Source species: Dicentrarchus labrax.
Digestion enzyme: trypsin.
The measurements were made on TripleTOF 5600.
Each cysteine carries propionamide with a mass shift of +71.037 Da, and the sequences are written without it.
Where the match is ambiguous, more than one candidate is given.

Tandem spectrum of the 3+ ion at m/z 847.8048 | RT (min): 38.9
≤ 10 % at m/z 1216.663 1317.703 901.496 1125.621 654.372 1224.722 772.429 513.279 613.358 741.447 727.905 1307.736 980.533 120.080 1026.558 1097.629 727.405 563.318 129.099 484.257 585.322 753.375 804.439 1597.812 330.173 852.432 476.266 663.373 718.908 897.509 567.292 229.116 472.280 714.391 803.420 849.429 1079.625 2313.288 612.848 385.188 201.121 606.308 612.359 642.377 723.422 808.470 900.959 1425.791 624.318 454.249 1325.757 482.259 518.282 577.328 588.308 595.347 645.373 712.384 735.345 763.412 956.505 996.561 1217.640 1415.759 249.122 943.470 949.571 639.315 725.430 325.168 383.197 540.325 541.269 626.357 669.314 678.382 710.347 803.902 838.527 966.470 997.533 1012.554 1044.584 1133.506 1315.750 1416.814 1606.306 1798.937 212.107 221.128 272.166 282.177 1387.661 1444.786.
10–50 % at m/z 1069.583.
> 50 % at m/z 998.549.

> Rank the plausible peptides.
VETGILKPGMVVTFAPPNLTTEVK
Conf.: 0.99

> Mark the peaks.
Imm-F 120.080
a2 201.121
internal TF-CO 221.128
b2 229.116
internal TF 249.122
internal PGMV 385.188
y4 476.266
b5-H2O 482.259
internal PGMVV 484.257
b11(2+) 563.318
y5 577.328
b6-H2O 595.347
b12(2+) 612.848
b6 613.358
b13-H2O(2+) 654.372
b13(2+) 663.373
b14-H2O(2+) 727.905
b7 741.447
b15-H2O(2+) 763.412
b15(2+) 772.429
y7 804.439
y8 901.496
y18-NH3(2+) 956.505
y9-H2O 980.533
y9 998.549
y19-H2O(2+) 1012.554
b10 1026.558
y10 1069.583
y21-H2O(2+) 1097.629
b11 1125.621
y11 1216.663
b12 1224.722
b13-H2O 1307.736
y12 1317.703
b13 1325.757
y22 2313.288

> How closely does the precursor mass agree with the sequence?
The calculated m/z is 847.8047, so the error is +0.1 ppm.

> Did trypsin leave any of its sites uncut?
The peptide contains none.

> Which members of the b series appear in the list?
b2, b6, b7, b10, b11, b12, b13 and b15.

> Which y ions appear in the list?
y4, y5, y7, y8, y9, y10, y11, y12 and y22.